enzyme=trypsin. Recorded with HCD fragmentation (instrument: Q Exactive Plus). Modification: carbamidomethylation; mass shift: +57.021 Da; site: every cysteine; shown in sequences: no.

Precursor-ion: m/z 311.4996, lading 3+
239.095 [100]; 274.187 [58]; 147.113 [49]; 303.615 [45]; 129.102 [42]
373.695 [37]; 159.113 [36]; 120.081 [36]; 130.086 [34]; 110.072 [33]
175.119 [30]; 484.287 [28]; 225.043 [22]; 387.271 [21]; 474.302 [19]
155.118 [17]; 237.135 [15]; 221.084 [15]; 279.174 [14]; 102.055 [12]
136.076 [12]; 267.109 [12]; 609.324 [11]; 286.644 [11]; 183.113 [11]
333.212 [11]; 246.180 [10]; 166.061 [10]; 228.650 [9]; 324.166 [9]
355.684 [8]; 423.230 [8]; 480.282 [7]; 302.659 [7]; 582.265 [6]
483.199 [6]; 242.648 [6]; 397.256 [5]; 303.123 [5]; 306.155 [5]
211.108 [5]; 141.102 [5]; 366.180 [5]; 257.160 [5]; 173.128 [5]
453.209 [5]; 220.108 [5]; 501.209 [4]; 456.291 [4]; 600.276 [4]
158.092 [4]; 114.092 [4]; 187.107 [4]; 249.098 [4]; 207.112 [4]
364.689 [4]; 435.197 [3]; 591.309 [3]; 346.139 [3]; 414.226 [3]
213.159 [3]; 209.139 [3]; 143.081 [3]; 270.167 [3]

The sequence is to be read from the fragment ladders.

The precursor appears at m/z 311.4996 with charge 3+; its neutral mass is 931.477 Da.

y series, C-terminal residue first, counted from water plus a proton (19.018):
y1 147.113: +128.095 = K
y2 246.180: +99.067 = V
y3 333.212: +87.032 = S
y4 480.282: +147.070 = F
y5 609.324: +129.042 = E
Between the last y ion and the whole peptide (MH+): 323.16 = a stretch that the mass alone does not identify

The b series goes from the N-terminus, and its starting value is a proton (1.007):
b2 187.107: +186.100 = perhaps S + V (order unknown)
b3 324.166: +137.059 = H
b4 453.209: +129.043 = E
b5 600.276: +147.067 = F
Delta (MH+ - H2O - last b): 314.20 = a stretch that the mass alone does not identify

From these steps alone: [186.100 Da]HEFSVK.

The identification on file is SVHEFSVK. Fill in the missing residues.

186.100 = SV (calculated 186.100)
The peptide's calculated mass is 931.476 Da.

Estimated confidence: 99%
Matched peaks: 102.06 (E immonium), 110.07 (H immonium), 120.08 (F immonium), 129.10 (y1-18), 130.09 (y1-17), 147.11 (y1), 159.11 (a2), 187.11 (b2), 246.18 (y2), 306.16 (b3-18), 324.17 (b3), 333.21 (y3), 364.69 (y6-18(2+)), 373.70 (y6(2+)), 414.23 (y7-18(2+)), 423.23 (y7(2+)), 435.20 (b4-18), 453.21 (b4), 480.28 (y4), 501.21 (internal HEFS), 582.27 (b5-18), 591.31 (y5-18), 600.28 (b5), 609.32 (y5)